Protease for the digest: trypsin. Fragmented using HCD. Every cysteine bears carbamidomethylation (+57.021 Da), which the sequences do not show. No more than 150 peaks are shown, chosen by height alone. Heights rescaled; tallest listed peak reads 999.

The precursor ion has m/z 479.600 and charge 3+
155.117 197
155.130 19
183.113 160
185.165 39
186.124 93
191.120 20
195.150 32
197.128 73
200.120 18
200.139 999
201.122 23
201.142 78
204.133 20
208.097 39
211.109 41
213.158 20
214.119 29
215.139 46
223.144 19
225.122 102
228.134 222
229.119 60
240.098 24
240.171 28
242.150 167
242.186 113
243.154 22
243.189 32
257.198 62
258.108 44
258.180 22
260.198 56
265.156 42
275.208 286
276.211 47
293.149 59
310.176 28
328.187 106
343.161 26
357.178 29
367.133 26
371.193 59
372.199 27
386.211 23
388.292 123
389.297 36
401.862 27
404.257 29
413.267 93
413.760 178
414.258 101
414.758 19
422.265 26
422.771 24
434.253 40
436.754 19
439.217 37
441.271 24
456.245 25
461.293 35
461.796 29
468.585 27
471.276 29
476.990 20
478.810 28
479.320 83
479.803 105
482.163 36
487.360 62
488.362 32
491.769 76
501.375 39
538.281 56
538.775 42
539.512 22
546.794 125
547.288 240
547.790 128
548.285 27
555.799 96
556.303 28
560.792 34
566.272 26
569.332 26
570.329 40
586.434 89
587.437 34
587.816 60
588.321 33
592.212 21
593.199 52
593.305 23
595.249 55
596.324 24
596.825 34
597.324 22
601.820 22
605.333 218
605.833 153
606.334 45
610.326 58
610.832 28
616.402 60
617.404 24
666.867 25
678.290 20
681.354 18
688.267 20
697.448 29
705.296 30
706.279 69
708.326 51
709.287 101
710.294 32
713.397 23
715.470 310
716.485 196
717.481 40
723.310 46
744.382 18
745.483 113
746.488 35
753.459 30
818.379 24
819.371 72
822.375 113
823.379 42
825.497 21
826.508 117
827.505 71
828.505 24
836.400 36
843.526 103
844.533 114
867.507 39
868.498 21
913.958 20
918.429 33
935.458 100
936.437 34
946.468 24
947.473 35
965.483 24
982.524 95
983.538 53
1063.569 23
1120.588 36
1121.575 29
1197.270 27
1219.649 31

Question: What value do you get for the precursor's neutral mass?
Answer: By the relation M = (m/z − 1.00728) × 3, M is 1435.778 Da.

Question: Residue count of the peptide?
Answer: Its length is 12 residues.

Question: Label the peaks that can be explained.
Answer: y(2) = 275.208; y(3) = 388.292; y(4) = 501.375; y(5) = 616.402; y(6) = 753.459; y(7) = 867.507; y(7)^2 = 434.253; y(8) = 982.524; y(8)^2 = 491.769; y(9)^2 = 555.799; y(10)^2 = 605.333; b(2) = 228.134; y(2)-H2O = 257.198; y(2)-NH3 = 258.180; y(9)-H2O^2 = 546.794; y(9)-NH3^2 = 547.288; y(10)-H2O^2 = 596.324; y(10)-NH3^2 = 596.825; b(2)-NH3 = 211.109; b(3)-NH3 = 310.176; a(2) = 200.139; VQD internal = 343.161; DNH internal = 367.133; IVQD internal = 456.245; DNHD internal = 482.163; a(2)+i = 201.142; y(2)+i = 276.211; y(3)+i = 389.297; y(9)-NH3^2+i = 547.790; y(9)^2+i = 556.303; y(10)-NH3^2+i = 597.324; y(10)^2+i = 605.833; y(10)^2+2i = 606.334; y(5)+i = 617.404

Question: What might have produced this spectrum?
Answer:
* NIVQDNHDIIKK (99%)
Probable second peptide in the scan: IQEVVIKK (2+), giving b(2) = 242.150; b(3) = 371.193; y(4) = 487.360; b(5) = 569.332; y(6) = 715.470; y(7) = 843.526